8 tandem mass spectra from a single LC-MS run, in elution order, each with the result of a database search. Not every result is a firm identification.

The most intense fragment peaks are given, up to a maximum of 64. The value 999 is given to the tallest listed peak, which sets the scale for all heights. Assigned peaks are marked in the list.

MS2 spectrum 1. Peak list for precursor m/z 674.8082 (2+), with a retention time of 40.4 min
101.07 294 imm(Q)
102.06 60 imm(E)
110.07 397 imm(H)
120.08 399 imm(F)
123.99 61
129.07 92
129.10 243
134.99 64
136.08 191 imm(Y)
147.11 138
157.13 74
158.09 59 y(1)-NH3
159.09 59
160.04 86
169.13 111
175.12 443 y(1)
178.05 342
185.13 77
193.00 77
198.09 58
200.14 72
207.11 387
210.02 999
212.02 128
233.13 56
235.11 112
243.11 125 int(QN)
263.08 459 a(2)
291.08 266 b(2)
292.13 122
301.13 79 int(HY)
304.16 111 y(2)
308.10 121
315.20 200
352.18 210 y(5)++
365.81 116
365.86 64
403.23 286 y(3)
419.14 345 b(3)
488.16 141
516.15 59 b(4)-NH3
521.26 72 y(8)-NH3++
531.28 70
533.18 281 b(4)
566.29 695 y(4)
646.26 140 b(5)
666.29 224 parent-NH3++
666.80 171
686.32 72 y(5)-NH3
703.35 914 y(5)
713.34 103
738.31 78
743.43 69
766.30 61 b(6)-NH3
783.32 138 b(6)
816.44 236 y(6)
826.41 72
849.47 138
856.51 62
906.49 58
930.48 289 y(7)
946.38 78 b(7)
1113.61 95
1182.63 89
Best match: C[Pyro-carbamidomethyl]FQNLHYVER
Est. probability: 75%

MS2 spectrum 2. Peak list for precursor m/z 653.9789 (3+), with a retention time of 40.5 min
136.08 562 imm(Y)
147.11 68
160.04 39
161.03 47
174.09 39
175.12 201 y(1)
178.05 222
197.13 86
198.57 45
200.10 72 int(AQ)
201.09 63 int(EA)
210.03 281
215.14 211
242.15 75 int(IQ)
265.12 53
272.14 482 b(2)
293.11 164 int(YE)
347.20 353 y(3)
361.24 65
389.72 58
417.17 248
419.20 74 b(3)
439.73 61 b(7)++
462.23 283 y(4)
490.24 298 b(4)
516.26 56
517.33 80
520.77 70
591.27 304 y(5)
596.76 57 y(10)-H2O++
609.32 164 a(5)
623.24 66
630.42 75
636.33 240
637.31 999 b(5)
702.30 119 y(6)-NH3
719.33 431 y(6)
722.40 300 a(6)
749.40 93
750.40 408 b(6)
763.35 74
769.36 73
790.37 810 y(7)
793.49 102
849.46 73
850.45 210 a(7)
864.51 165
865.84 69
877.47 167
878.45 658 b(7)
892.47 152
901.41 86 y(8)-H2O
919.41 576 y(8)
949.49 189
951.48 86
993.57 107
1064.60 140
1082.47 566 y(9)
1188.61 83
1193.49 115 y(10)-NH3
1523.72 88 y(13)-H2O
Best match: RN[Deamidated]FAFIQYEAQEDATR
Est. probability: 99%
Theoretical neutral mass: 1958.9123 Da | Precursor error: +1.3 ppm | Intensity explained: 70% | Backbone bonds with an ion: 13 of 15 | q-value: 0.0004

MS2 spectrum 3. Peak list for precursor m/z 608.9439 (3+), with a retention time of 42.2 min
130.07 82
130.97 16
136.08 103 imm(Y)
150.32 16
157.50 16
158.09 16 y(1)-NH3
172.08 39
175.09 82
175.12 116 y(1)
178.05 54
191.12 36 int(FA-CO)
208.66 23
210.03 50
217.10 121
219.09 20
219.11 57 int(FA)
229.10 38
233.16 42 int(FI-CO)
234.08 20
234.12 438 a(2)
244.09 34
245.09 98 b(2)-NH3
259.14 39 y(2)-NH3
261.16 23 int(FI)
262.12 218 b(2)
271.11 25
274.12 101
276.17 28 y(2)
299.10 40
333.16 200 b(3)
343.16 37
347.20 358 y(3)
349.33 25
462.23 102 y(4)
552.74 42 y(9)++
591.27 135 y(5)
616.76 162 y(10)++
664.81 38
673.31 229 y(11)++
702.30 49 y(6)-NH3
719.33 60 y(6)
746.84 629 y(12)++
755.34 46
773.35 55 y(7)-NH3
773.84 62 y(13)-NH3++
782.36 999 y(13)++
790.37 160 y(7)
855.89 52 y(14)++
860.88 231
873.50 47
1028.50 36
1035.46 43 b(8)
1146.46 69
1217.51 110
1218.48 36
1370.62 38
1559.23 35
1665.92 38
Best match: NFAFIQYEAQEDATR and a sodium ion in place of a proton (+21.982 Da), position not fixed by the fragments
Est. probability: 90%

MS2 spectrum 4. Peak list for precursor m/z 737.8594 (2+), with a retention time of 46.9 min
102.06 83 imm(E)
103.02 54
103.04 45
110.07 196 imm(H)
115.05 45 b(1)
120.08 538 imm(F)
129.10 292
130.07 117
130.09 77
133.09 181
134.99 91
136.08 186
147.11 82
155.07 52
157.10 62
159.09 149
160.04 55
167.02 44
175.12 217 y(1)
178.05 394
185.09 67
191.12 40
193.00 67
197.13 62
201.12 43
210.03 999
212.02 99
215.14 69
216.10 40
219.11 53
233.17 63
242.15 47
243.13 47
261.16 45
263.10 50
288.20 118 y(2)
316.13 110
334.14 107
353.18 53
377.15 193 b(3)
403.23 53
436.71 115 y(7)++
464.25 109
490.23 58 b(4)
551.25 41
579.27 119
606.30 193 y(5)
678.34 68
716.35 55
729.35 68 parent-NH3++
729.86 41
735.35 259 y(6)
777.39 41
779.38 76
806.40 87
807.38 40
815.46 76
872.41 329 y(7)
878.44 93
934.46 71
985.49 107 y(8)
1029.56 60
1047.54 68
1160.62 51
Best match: [Carbamyl]-AFDLLHEGTC[Carbamidomethyl]LR
Est. probability: 65%

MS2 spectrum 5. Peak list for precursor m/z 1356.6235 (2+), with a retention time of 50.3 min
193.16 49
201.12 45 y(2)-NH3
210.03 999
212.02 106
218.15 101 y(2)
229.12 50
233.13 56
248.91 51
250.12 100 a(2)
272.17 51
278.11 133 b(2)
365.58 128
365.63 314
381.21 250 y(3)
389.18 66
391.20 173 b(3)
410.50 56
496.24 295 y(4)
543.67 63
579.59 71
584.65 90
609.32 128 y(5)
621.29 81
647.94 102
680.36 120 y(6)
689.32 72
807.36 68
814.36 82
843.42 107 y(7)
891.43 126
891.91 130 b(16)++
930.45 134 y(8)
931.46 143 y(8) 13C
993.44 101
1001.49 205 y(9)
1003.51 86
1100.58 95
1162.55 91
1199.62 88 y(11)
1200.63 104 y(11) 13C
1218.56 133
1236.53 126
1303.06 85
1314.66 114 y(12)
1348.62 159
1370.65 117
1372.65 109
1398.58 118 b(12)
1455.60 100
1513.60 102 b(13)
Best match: NYIN[Ammonia-loss]GGQFDKDYDVVASYAIDYAK
Est. probability: 50%
Alternatives: NYINGGQ[Ammonia-loss]FDKDYDVVASYAIDYAK 15%
The doubt is over which residue is modified.

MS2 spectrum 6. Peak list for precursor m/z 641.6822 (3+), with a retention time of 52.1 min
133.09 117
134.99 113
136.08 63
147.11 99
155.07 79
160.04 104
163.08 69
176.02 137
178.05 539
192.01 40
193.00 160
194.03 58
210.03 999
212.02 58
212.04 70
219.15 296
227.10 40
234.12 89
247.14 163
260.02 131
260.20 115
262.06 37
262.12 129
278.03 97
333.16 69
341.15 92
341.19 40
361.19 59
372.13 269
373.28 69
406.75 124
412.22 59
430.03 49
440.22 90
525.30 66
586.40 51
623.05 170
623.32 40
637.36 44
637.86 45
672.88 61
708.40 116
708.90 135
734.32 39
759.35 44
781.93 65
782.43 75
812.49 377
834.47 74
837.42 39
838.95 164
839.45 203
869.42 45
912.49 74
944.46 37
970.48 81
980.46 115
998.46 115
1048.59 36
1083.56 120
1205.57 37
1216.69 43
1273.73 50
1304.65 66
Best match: no peptide assigned

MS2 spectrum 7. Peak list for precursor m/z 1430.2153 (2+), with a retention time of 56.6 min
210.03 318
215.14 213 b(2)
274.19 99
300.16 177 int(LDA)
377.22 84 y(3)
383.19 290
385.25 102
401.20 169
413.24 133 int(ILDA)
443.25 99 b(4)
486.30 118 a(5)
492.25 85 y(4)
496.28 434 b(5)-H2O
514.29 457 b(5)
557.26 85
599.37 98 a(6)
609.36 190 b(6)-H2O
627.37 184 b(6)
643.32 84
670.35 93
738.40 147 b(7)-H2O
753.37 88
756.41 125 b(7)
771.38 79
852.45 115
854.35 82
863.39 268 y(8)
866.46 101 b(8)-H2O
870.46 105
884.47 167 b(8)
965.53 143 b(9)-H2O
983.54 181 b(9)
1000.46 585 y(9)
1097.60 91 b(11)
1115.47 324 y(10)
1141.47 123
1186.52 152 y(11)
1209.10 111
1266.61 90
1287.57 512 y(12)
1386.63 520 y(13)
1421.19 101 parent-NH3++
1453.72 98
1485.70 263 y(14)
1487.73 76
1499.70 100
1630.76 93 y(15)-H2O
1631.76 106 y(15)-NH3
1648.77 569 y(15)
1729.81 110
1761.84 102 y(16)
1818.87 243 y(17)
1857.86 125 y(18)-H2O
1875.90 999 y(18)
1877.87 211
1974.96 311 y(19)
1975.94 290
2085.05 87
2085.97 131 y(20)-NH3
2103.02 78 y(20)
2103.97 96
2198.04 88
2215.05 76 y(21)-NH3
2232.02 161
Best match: TILDAIEQVGGIYVVTADHGNAEDMVK via the M+1 peak
Est. probability: 99%
Theoretical neutral mass: 2857.4168 Da | Intensity explained: 72% | Backbone bonds with an ion: 19 of 26 | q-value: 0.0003

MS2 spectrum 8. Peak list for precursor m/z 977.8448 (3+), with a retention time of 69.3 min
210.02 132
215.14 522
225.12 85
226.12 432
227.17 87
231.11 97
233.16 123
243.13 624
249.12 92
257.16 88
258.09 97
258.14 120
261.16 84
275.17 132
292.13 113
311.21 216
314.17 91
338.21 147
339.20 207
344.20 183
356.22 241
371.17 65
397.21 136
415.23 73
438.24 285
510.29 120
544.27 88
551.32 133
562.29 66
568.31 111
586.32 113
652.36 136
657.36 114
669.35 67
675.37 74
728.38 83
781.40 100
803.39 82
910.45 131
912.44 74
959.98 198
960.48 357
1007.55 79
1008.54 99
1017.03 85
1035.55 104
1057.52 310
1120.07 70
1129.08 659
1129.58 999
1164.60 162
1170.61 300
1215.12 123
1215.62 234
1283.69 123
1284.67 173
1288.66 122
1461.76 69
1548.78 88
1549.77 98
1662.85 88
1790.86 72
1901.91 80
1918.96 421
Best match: no confident match

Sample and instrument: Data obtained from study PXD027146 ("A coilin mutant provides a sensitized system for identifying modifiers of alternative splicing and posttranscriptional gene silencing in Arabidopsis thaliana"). The analysed material came from Arabidopsis thaliana. Sample details: strain: Col-0; material: seedlings; time: 2 weeks old. Digestion enzyme: trypsin. Spectra from Q Exactive, fragmentation method HCD.